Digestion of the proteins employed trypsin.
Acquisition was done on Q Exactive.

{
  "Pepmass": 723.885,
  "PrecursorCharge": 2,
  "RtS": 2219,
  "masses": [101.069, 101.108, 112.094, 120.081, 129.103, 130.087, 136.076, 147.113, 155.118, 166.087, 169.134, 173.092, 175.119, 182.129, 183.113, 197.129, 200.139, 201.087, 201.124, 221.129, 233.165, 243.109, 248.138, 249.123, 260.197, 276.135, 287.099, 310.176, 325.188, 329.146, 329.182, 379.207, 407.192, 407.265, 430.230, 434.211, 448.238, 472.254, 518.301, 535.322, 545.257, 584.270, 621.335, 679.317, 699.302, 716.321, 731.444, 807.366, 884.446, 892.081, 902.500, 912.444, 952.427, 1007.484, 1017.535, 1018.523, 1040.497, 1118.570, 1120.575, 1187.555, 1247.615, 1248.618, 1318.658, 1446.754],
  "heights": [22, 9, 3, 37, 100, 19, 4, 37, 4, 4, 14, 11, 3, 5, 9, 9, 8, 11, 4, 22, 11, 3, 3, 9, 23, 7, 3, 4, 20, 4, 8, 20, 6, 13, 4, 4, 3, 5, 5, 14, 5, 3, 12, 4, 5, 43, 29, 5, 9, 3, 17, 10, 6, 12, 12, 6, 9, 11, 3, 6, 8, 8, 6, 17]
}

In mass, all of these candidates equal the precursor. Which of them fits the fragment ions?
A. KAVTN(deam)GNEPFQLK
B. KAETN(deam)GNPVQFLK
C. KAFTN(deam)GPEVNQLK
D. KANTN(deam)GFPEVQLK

B, namely KAETN(deam)GNPVQFLK.

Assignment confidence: 0.99
Interpreted peaks:
ion	m/z
y1-H2O	129.10
b7	716.32
imm. F	120.08
y1	147.11
y6	731.44
y2	260.20
internal-PVQ	325.19
y1-NH3	130.09
precursor	1446.75
y8	902.50
y4	535.32
internal-PV-CO	169.13
y3	407.27
y9	1017.54
y10	1118.57
internal-AE-CO	173.09
internal-AE	201.09
b9	912.44
b2-NH3	183.11
b10	1040.50
internal-PV	197.13
a1	101.11
a9	884.45
b3	329.18
y11 13C	1248.62
y11	1247.62
b2	200.14
internal-QF	276.14
b11	1187.56
b8^2	407.19
y12	1318.66
internal-PVQF	472.25
y4-NH3	518.30
b7-NH3	699.30
b5	545.26
b2-H2O	182.13
b4	430.23
internal-N(deam)GN	287.10
internal-QF-CO	248.14
b6-H2O	584.27